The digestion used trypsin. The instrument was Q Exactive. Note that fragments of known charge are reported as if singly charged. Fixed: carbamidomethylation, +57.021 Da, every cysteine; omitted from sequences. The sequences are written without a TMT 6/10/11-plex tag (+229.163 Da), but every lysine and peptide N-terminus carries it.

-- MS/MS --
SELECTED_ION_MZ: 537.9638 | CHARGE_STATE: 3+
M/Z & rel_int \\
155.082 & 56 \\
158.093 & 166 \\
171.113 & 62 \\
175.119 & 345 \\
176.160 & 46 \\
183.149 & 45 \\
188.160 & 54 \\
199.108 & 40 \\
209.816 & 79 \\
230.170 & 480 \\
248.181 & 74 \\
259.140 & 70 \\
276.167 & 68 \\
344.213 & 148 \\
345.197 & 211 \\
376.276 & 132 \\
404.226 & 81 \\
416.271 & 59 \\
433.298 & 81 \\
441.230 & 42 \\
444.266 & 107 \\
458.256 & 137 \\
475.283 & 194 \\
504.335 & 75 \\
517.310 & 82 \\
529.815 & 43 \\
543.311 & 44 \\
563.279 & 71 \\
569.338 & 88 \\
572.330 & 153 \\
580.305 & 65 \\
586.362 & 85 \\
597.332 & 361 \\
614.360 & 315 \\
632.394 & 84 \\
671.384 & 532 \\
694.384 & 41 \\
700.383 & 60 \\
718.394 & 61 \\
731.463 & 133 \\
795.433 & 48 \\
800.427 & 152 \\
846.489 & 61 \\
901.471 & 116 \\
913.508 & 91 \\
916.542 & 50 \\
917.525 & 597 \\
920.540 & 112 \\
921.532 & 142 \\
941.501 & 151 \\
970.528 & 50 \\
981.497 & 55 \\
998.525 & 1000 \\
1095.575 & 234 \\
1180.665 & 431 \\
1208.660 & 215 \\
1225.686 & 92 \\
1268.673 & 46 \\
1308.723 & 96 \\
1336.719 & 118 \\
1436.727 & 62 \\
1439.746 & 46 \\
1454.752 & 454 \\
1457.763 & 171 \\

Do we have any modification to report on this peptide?
No, nothing to report.

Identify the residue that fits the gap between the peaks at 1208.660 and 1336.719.
With a residue mass of 128.059, glutamine (Q) matches the gap of 128.059.

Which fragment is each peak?
GP internal 155.082, y1-NH3 158.093, PT-CO internal 171.113, y1 175.119, PT internal 199.108, intact tag 230.170, y2-NH3 259.140, y2 276.167, b1 344.213, y3 404.226, b2-NH3 441.230, b2 458.256, y4 517.310, a3 586.362, b3-NH3 597.332, b3 614.360, y6 671.384, b4-NH3 694.384, b5-NH3 795.433, y7 800.427, y8 901.471, a6 913.508, b6 941.501, a7 970.528, b7-NH3 981.497, b7 998.525, b8 1095.575, a9 1180.665, b9 1208.660, y11 1268.673, a10 1308.723, b10 1336.719

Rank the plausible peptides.
1. NNRPTEGPLQTR (firm)

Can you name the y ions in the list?
y1, y2, y3, y4, y6, y7, y8 and y11.